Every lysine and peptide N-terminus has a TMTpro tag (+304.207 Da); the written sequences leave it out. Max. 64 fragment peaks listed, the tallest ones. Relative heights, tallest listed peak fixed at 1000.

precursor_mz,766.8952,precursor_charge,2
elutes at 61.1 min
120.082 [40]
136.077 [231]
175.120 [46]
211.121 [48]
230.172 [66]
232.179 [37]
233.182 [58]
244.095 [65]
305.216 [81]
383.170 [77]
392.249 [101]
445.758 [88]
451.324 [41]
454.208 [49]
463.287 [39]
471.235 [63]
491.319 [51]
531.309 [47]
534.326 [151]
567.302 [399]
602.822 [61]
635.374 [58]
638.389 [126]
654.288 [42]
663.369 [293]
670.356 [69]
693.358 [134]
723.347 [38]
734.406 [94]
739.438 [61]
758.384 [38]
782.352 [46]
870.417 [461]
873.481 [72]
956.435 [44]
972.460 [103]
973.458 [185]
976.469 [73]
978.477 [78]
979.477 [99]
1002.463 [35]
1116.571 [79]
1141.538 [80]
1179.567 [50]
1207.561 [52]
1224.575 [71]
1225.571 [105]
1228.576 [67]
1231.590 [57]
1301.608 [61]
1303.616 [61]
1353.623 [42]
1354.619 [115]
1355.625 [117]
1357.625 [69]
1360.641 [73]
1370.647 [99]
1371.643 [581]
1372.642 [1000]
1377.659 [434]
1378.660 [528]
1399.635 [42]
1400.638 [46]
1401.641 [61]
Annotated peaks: 870.417 = y7; 1141.538 = y10; 392.249 = b1; 463.287 = b2; 534.326 = b3; 663.369 = b4; 734.406 = b5; 445.758 = b6++; 567.302 = b8++; 602.822 = b9++; 782.352 = y6-NH3; 873.481 = b6-NH3; 1116.571 = b8-NH3; 635.374 = a4; 758.384 = precursor-NH3++; 471.235 = internal ARQD; 120.082 = F immonium; 136.077 = Y immonium; 305.216 = intact tag
Hits:
1) SAAEARQDAYF | 0.99
Mods: only the fixed ones
Error: +10.9 ppm
Explained intensity: 31%
Observed mass: 1531.776 Da
Order taken from the database: Q7-D8, Y10-F11

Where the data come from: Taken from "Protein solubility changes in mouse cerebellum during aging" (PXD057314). This sample is of Mus musculus origin. Sample details: run type: fraction series; material: cerebellum; fraction: 42. Protease used: trypsin. Fragmentation was carried out by HCD, with Orbitrap Exploris 480 as the instrument.